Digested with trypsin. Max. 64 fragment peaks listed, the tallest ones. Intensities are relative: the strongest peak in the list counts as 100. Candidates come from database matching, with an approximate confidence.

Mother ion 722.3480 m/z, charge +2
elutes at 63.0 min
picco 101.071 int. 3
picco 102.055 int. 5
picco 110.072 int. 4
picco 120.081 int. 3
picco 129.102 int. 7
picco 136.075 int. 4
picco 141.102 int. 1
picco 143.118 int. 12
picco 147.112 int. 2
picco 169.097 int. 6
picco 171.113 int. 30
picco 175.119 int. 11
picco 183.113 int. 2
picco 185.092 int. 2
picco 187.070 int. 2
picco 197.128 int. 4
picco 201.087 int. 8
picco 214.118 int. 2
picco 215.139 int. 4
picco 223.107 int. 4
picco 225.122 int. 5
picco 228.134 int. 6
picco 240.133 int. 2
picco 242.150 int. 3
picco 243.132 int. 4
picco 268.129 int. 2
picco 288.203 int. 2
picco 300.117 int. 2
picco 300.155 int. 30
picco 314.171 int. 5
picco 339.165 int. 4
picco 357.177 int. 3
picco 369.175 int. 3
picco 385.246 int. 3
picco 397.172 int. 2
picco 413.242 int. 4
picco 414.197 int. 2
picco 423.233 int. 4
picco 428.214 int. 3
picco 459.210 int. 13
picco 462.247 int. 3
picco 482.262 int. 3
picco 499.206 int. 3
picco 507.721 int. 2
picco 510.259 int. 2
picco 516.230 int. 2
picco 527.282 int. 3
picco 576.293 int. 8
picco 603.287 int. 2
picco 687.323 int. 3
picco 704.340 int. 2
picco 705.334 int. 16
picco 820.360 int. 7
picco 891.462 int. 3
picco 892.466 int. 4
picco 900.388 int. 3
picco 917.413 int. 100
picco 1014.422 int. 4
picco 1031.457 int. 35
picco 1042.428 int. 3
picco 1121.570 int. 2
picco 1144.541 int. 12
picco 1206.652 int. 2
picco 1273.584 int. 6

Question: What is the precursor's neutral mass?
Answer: 1442.681 Da, the result of (m/z minus 1.00728) times 2.

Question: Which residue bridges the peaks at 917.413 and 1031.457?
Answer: Difference 114.044, in line with asparagine (N) (residue mass 114.043).

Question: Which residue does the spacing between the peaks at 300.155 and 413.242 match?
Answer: That is a gap of 113.087, so it matches leucine or isoleucine (L/I) (residue mass 113.084).

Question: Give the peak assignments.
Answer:
102.055 → imm(E)
143.118 → a2
171.113 → b2
175.119 → y1
201.087 → AE internal
215.139 → EL-CO internal
225.122 → EL-H2O internal
228.134 → LN internal
243.132 → EL internal
288.203 → y2
300.155 → b3
314.171 → AEL internal
339.165 → ELN-H2O internal
357.177 → ELN internal
385.246 → a4
413.242 → b4
428.214 → AELN internal
459.210 → y7^2
462.247 → y3
507.721 → y8-NH3^2
510.259 → b5-NH3
516.230 → y8^2
527.282 → b5
576.293 → y4
687.323 → y5-H2O
705.334 → y5
820.360 → y6
900.388 → y7-NH3
917.413 → y7
1014.422 → y8-NH3
1031.457 → y8
1144.541 → y9
1273.584 → y10

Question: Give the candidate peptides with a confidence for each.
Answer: VAELNPDENC(pam)IR
Certainty: 90%

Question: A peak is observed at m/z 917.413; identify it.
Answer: That peak, m/z 917.413, is y7: the last 7 residues (PDENCIR), charge 1+.

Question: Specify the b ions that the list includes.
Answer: b2, b3, b4 and b5.

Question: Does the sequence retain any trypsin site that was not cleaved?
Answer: No missed sites.